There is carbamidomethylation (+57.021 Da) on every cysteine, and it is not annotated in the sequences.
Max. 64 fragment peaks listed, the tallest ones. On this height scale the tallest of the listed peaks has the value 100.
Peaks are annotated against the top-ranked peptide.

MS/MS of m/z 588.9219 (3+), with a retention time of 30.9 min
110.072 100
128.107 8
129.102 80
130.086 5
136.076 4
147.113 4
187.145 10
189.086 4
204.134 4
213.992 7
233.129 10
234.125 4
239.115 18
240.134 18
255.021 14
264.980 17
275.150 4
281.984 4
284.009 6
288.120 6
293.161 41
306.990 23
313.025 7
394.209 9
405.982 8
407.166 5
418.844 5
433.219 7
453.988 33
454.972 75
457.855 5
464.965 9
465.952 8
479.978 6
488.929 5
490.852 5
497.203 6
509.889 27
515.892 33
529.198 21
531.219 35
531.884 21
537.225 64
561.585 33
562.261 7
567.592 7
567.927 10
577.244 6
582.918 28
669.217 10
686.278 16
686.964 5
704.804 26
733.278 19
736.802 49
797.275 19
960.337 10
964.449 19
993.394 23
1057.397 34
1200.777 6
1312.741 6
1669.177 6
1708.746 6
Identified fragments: 147.11 [y1], 204.13 [y2], 797.28 [y7], 960.34 [y8], 1057.40 [y9], 529.20 [y9++], 686.28 [y12++], 457.86 [y12+++], 736.80 [y13++], 537.23 [y14+++], 293.16 [b2], 394.21 [b3], 129.10 [y1-H2O], 130.09 [y1-NH3], 275.15 [b2-H2O], 433.22 [b4-H2O], 562.26 [b5-H2O], 128.11 [a1], 582.92 [precursor-H2O+++], 110.07 [immonium H], 136.08 [immonium Y]
Leading candidate: (ac)-IHTGEKPYTCGDCGK 90%
PTMs: acetylation on the N-terminus | Molecular formula: C73H113N21O26S2 | Calculated monoisotopic mass: 1763.7607 Da | Mass error: -9.5 ppm | Backbone bonds with an ion: 8 of 14 | Protein match: Zinc finger protein 721 (ZNF721, Q8TF20) | Position in protein: 874-888 | Taxon: Homo sapiens | Stretches of unproven order: G4-K6, T9-C13

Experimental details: Derived from Homo sapiens. Protease for the digest: trypsin. Frag. method: HCD.